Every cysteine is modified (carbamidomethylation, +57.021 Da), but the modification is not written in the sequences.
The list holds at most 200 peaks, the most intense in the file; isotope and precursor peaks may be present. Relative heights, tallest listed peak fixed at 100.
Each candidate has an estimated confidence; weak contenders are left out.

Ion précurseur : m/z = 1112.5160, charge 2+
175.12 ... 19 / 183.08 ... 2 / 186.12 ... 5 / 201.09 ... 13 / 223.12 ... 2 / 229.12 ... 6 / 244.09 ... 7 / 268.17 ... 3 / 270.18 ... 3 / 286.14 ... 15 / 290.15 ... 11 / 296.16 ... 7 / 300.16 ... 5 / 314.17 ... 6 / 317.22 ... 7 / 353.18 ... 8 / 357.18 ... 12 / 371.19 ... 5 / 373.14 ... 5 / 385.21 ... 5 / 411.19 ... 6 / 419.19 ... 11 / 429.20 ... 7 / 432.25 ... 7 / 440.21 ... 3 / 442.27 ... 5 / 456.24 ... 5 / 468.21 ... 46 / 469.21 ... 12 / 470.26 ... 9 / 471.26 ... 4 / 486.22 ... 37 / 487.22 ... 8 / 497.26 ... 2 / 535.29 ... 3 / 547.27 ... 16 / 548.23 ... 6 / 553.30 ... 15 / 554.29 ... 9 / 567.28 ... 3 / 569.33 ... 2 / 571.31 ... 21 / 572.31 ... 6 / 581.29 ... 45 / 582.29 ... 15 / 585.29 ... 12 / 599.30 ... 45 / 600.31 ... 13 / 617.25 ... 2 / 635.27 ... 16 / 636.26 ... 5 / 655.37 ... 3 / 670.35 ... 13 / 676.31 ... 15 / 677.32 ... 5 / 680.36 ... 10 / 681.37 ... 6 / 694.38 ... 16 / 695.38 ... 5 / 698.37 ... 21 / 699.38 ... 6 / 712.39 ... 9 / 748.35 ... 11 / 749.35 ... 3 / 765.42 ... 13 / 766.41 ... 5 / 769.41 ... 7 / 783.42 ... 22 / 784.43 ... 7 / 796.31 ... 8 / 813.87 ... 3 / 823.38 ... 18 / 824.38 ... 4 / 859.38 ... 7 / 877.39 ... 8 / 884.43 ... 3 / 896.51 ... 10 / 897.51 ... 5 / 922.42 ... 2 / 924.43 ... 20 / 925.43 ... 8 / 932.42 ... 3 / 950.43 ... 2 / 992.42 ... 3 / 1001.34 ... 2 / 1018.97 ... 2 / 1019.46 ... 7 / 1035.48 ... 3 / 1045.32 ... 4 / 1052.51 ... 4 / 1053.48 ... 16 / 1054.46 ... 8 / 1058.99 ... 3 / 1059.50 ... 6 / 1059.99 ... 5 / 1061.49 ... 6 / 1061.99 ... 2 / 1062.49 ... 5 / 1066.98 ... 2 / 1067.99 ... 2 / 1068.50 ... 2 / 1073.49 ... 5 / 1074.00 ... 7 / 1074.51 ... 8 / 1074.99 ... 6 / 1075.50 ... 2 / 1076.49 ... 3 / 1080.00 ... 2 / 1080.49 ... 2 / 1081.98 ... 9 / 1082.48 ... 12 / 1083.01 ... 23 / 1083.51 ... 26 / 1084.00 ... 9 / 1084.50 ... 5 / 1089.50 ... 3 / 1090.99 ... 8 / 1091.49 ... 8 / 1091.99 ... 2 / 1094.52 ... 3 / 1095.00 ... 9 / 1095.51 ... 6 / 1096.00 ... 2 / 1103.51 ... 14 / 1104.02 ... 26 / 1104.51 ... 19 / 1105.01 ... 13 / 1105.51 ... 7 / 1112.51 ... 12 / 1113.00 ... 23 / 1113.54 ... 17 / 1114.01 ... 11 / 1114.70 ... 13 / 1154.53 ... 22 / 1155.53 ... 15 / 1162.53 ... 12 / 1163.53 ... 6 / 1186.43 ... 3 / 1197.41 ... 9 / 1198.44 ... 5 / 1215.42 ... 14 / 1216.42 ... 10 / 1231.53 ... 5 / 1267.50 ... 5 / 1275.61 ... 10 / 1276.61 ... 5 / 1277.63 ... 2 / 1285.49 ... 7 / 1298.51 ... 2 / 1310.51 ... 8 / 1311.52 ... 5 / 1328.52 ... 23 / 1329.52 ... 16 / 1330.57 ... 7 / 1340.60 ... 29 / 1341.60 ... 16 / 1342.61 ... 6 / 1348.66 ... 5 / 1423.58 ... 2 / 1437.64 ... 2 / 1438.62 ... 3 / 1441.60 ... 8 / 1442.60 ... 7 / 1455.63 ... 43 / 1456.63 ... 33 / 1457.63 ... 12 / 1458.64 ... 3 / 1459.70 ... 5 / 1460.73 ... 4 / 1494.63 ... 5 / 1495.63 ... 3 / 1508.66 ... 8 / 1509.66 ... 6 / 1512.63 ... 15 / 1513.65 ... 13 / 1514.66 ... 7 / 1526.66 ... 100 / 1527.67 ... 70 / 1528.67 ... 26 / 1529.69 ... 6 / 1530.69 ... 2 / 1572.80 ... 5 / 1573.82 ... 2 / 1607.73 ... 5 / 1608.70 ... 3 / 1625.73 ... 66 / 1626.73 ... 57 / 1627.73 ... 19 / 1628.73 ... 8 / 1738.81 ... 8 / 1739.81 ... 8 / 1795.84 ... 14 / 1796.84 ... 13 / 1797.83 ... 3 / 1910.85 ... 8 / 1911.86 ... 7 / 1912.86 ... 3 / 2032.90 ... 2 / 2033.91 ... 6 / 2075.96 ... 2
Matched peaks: y1 (175.12) | y2 (290.15) | y3 (419.19) | y4 (548.23) | y5 (635.27) | y6 (748.35) | y7 (877.39) | y8 (1045.32) | y10 (1215.42) | y11 (1328.52) | y12 (1441.60) | y13 (1512.63) | y14 (1625.73) | y15 (1738.81) | b3 (371.19) | b4 (486.22) | b5 (599.30) | b6 (712.39) | b7 (783.42) | b8 (896.51) | y5-H2O (617.25) | y7-H2O (859.38) | y10-H2O (1197.41) | y11-H2O (1310.51) | y12-H2O (1423.58) | y13-H2O (1494.63) | y14-H2O (1607.73) | y14-NH3 (1608.70) | b3-H2O (353.18) | b4-H2O (468.21) | b5-H2O (581.29) | b6-H2O (694.38) | b7-H2O (765.42) | b18-NH3 (2032.90) | a5 (571.31) | p-H2O++ (1103.51) | p-NH3++ (1104.02) | p++ (1112.51) | int(DI) (229.12) | int(QD) (244.09) | int(LQD) (357.18) | int(LQDI) (470.26) | b4-H2O iso1 (469.21) | int(LQDI) iso1 (471.26) | b4 iso1 (487.22) | a5 iso1 (572.31) | b5-H2O iso1 (582.29) | b5 iso1 (600.31) | y5 iso1 (636.26) | b6-H2O iso1 (695.38) | y6 iso1 (749.35) | b7 iso1 (784.43) | b8 iso1 (897.51) | p-NH3++ iso1 (1104.51) | p-NH3++ iso2 (1105.01) | p-NH3++ iso3 (1105.51) | y10 iso1 (1216.42) | y11 iso1 (1329.52) | y12 iso1 (1442.60) | y13-H2O iso1 (1495.63) | y13 iso1 (1513.65) | y13 iso2 (1514.66) | y14 iso1 (1626.73) | y14 iso2 (1627.73) | y14 iso3 (1628.73) | y15 iso1 (1739.81)
Possible identities:
#1 ELQDIIAILGLDELSEEDR and an iron(III) ion in place of three protons (+52.911 Da), position not fixed by the fragments (very likely, 90%)
From protein: ATP synthase subunit beta (atpD, P26527); Precursor neutral mass: 2223.017 Da

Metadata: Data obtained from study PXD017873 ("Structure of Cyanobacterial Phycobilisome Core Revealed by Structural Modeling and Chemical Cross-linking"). The analysed material came from Synechocystis sp. PCC 6803 substr. GT-S. Experimental condition: treatment: BS3 chemical cross-linking. Digestion of the proteins employed trypsin. For these measurements the instrument was Q Exactive HF.